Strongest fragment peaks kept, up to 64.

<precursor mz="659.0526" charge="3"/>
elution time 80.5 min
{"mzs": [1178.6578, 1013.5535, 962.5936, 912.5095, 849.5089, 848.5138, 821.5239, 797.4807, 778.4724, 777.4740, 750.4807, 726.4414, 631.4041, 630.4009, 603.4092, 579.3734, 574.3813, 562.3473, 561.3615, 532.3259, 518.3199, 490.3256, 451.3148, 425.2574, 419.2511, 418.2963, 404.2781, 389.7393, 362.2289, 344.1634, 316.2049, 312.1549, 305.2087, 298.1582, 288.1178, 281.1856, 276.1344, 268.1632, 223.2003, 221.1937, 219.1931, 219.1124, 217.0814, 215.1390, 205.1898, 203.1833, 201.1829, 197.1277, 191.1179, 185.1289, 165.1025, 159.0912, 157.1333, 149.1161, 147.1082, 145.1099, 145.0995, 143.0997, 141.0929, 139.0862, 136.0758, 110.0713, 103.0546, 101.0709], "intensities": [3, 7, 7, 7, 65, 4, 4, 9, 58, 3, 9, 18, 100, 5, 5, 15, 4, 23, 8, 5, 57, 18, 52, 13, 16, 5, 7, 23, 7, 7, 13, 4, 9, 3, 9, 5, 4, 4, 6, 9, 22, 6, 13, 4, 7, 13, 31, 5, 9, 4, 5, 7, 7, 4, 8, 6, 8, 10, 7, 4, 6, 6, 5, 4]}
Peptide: (itraq8)-GGVLFAITDAFQK(itraq8)
Match probability: 99%
Molecular formula: C78[13C]14H147N21[15N]2O24
Calculated mass: 1974.1400 Da
Share of listed intensity explained: 67%
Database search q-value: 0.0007
Protein's organism: Homo sapiens
Annotated peaks: 101.0709 is Imm-Q | 157.1333 is internal AI-CO | 185.1289 is internal AI | 191.1179 is internal FA-CO | 197.1277 is internal IT-H2O | 215.1390 is internal IT | 217.0814 is internal TD | 219.1124 is internal FA | 276.1344 is internal FQ | 288.1178 is internal TDA | 305.2087 is tag ion | 362.2289 is b1 | 419.2511 is b2 | 451.3148 is y1 | 490.3256 is a3 | 518.3199 is b3 | 561.3615 is y2-H2O | 562.3473 is y2-NH3 | 579.3734 is y2 | 603.4092 is a4 | 631.4041 is b4 | 726.4414 is y3 | 750.4807 is a5 | 778.4724 is b5 | 797.4807 is y4 | 849.5089 is b6 | 912.5095 is y5 | 962.5936 is b7 | 1013.5535 is y6 | 1178.6578 is b9

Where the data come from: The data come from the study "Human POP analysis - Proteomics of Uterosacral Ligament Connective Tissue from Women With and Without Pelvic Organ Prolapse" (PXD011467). Sampled organism(s): Homo sapiens. Conditions of this sample: material: uterosacral ligament connective tissue. Protein cleavage by trypsin. The mass spectrometer was Q Exactive.